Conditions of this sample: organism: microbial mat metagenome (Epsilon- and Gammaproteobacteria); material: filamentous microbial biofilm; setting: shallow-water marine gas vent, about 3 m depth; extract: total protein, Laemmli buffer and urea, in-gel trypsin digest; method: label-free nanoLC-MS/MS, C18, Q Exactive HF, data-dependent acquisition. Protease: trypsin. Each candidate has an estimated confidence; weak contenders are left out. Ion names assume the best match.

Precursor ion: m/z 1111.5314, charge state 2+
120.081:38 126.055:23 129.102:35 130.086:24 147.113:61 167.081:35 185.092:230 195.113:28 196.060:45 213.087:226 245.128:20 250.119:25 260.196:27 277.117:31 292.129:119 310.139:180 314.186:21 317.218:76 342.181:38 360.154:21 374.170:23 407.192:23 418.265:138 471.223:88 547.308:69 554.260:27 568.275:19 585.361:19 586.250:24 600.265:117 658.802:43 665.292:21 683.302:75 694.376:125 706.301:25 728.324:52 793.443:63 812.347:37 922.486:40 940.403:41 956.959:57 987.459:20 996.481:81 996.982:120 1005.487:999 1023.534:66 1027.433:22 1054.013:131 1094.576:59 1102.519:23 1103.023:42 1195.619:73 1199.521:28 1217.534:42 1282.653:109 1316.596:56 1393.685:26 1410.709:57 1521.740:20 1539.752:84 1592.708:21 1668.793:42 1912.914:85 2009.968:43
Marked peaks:
y(1) +K: 147.11
y(2) +I: 260.20
y(3) +G: 317.22
y(4) +T: 418.27
y(5) +E: 547.31
y(6) +F: 694.38
y(7) +V: 793.44
y(8) +E: 922.49
y(9) +T: 1023.53
y(17): 1912.91
y(17)(2+): 956.96
y(18) +P: 2009.97
y(18)(2+): 1005.49
y(19)(2+) +P: 1054.01
b(2) +DP: 213.09
b(3) +P: 310.14
b(11): 1199.52
b(11)(2+): 600.27
y(1)-18: 129.10
y(1)-17: 130.09
y(18)-18(2+): 996.48
y(18)-17(2+): 996.98
b(3)-18: 292.13
b(13)-18(2+): 706.30
a(2): 185.09
prec-18(2+): 1102.52
prec-17(2+): 1103.02
internal PP: 195.11
internal FE: 277.12
imm F: 120.08
Matches:
1) DPPAFEDQ(-nh3)STKTEVFETGIK: uncertain, 60%
2) other: uncertain, 40%
Neutral mass: 2221.048 Da